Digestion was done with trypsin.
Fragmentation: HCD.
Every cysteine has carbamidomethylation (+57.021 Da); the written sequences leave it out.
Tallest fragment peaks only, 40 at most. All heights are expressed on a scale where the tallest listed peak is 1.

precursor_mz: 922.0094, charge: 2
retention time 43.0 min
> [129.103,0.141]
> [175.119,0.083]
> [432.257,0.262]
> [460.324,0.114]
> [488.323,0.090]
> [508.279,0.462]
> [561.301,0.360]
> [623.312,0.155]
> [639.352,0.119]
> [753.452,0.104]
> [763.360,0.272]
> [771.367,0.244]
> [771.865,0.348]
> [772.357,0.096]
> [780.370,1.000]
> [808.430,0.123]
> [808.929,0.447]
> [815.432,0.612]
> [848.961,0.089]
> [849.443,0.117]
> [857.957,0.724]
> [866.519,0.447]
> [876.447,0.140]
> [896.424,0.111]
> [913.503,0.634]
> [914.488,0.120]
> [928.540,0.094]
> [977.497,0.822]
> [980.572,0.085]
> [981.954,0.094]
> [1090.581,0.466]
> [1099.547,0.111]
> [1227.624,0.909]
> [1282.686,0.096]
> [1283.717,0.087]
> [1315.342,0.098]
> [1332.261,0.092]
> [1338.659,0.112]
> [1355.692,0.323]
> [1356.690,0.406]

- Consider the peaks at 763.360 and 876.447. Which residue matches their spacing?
  Observed 113.087, residue mass 113.084, matched to leucine or isoleucine (L/I).

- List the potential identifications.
    KVFIQHITLSDEERK - 0.99

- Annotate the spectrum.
  y1-18 at 129.103; y3 at 432.257; b4 at 488.323; y4 at 561.301; b6 at 753.452; y6 at 763.360; y13^2 at 808.430; b14^2 at 848.961; y14-17^2 at 849.443; y14^2 at 857.957; b7 at 866.519; y7 at 876.447; precursor-17^2 at 913.503; y8 at 977.497; y9 at 1090.581; y10 at 1227.624; y11-17 at 1338.659; y11 at 1355.692; y11 isotope at 1356.690

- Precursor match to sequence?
  Error +2.3 ppm vs. calculated m/z 922.0072.

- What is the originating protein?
  Helicase-like transcription factor (HLTF, Q14527), residues 662 to 676.